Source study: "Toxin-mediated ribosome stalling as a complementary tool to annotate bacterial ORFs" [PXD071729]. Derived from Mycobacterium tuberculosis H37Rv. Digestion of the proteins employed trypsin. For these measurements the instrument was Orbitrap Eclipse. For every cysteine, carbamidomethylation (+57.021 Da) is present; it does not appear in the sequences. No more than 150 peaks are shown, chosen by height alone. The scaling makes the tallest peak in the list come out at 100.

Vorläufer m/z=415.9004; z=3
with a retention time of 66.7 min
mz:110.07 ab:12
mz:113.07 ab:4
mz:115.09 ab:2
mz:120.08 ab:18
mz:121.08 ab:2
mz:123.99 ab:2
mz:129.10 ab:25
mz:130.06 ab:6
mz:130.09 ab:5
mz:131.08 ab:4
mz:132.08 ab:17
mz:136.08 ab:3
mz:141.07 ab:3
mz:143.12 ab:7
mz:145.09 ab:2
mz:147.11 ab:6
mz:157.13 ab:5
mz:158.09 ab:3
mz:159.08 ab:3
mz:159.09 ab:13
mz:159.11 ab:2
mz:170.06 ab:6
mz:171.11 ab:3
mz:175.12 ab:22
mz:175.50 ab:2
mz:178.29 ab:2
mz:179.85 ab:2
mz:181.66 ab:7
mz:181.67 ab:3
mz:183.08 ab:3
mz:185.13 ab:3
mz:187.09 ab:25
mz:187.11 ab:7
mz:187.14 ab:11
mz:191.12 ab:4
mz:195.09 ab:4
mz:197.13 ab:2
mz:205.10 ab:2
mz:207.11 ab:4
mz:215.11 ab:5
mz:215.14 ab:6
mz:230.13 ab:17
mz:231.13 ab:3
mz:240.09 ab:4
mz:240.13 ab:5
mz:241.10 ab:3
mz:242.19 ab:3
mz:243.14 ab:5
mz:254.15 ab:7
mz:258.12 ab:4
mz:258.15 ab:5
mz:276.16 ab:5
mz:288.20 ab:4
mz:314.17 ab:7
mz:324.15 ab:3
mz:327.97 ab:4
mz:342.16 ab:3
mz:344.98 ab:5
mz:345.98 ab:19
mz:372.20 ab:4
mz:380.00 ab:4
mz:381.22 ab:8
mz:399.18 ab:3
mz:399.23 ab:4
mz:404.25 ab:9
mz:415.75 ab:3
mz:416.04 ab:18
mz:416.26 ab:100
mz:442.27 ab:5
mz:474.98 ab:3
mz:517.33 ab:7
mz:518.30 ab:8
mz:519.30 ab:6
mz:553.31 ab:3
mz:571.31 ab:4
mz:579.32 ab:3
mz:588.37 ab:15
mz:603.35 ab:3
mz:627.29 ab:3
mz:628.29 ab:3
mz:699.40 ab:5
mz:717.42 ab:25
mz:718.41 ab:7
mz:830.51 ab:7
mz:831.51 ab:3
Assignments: 147.11 (y1); 276.16 (y2); 404.25 (y3); 517.33 (y4); 588.37 (y5); 717.42 (y6); 830.51 (y7); 258.12 (b2); 129.10 (y1-H2O); 130.09 (y1-NH3); 258.15 (y2-H2O); 699.40 (y6-H2O); 579.32 (y10-NH3(2+)); 230.13 (a2); 314.17 (internal IEA); 159.09 (Imm-W); 231.13 (a2 isotope); 831.51 (y7 isotope)
Suggested sequence: AWGTIEALKEK - 99%
Molecular formula: C57H92N14O17
Precursor mass error: +2.3 ppm
Explained intensity: 26%
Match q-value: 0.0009
Source protein: Small ribosomal subunit protein bS1 (rpsA, P9WH43)
Organism: Mycobacterium tuberculosis
Observed mass: 1244.679 Da
Order taken from the database: A1-W2, G3-T4